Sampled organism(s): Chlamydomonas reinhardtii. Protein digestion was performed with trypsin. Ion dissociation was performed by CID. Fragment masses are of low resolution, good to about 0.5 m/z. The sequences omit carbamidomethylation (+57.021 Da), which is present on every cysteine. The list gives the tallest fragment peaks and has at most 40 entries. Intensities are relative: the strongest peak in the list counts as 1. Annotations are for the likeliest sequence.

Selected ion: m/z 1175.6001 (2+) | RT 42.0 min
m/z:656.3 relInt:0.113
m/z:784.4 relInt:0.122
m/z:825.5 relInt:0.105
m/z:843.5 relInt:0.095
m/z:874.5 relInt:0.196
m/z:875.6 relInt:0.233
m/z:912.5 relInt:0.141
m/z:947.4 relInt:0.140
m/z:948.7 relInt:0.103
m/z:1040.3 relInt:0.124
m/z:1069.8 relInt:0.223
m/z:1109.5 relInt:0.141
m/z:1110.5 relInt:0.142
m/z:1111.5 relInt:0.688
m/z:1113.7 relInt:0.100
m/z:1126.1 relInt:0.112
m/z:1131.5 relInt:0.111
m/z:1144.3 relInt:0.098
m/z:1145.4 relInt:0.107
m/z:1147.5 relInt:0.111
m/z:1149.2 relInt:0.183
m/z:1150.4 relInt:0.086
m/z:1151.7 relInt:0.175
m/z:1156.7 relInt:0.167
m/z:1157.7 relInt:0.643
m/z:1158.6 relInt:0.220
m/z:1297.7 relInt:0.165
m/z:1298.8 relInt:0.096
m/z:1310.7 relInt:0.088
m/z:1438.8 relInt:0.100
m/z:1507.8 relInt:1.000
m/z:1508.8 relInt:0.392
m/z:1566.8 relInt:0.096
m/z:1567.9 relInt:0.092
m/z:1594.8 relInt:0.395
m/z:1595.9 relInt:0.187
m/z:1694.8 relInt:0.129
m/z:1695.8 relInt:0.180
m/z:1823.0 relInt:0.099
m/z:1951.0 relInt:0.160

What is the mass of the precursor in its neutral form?
The neutral mass is 2349.186 Da, from (m/z − 1.00728) × 2.

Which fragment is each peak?
y5 at 656.3; y6 at 784.4; y10 at 1297.7; y12 at 1507.8; y13 at 1594.8; y14 at 1695.8; y16++ at 948.7; y18++ at 1069.8; b8 at 843.5; b12 at 1310.7; b13 at 1438.8; b14 at 1566.8; b15 at 1694.8; b16 at 1823.0; b17 at 1951.0; b8-H2O at 825.5; y7 or a9 at 912.5; y10 iso1 at 1298.8; y12 iso1 at 1508.8; b14 iso1 at 1567.9; y13 iso1 at 1595.9

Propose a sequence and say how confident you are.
{"LVLEAETSPLEQQQQQQQPR": "99%"}

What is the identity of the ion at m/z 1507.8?
m/z 1507.8, ion y12, the last 12 residues (PLEQQQQQQQPR), charge 1+.